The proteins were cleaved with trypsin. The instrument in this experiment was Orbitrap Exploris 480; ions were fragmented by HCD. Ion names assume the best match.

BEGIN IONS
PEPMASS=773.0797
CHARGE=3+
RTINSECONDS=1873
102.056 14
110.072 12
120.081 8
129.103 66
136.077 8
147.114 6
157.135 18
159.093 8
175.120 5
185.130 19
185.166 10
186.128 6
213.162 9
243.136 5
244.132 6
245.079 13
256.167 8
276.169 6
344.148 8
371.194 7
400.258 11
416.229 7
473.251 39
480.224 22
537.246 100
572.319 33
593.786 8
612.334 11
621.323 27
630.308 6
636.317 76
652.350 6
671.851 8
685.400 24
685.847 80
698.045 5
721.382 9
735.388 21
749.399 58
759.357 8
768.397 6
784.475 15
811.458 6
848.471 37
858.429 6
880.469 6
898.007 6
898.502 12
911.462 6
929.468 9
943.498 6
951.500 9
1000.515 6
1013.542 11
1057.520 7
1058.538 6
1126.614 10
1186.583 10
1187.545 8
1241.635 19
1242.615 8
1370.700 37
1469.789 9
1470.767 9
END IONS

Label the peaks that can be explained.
{"y_1+": 175.12, "y_2+": 276.17, "y_4+": 480.22, "y_5+": 537.25, "y_6+": 636.32, "y_7+": 749.40, "y_8+": 848.47, "b_2+": 185.13, "b_3+": 256.17, "b_4+": 371.19, "b_7+": 612.33, "b_9+": 811.46, "b_10+": 898.50, "b_11+": 1013.54, "b_12+": 1126.61, "b_13+": 1241.64, "b_13++": 621.32, "b_14+": 1370.70, "b_14++": 685.85, "b_15++": 735.39, "y_5-CH4SO+": 473.25, "y_6-CH4SO+": 572.32, "y_7-CH4SO+": 685.40, "y_8-CH4SO+": 784.48, "y_8-NH3++": 416.23, "y_21-NH3++": 1058.54, "a_2+": 157.14, "int(VL-CO)": 185.17, "int(VL)": 213.16, "int(DE)": 245.08, "int(DID)": 344.15, "int(LKAS)": 400.26, "imm(E)": 102.06}

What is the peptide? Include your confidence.
ALADAGLKASDIDEVVLVGGM[+15.9949]TR (confidence 99%)

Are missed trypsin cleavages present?
Count: 1. Location: after K8.

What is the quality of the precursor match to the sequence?
Referenced to the computed m/z of 773.0738, the error is +7.7 ppm.